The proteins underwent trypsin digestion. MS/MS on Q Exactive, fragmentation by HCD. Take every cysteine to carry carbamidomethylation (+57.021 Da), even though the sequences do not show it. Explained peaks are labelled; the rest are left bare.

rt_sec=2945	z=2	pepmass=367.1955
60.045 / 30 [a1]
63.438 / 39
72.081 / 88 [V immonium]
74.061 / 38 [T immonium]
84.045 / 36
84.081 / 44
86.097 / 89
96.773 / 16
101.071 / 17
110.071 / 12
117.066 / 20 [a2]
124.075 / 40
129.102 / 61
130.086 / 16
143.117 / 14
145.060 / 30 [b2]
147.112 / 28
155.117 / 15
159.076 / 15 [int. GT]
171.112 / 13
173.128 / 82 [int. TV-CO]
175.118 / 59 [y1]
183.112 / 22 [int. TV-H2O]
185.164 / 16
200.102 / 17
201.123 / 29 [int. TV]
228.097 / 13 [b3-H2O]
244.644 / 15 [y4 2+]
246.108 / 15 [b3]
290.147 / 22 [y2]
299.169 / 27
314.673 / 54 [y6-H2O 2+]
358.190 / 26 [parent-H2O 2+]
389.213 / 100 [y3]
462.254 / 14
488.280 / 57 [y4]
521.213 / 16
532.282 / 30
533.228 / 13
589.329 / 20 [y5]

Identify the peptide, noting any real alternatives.
SGTVVDR
Probability: 99%
Next best: none close

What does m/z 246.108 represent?
The peak at m/z 246.108 comes from b3, that is, the first 3 residues (SGT), charge 1+.

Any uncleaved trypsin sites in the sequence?
No missed cleavages.

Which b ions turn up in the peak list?
b2 and b3.

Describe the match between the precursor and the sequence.
The theoretical value, m/z 367.1956, yields a relative error of -0.2 ppm.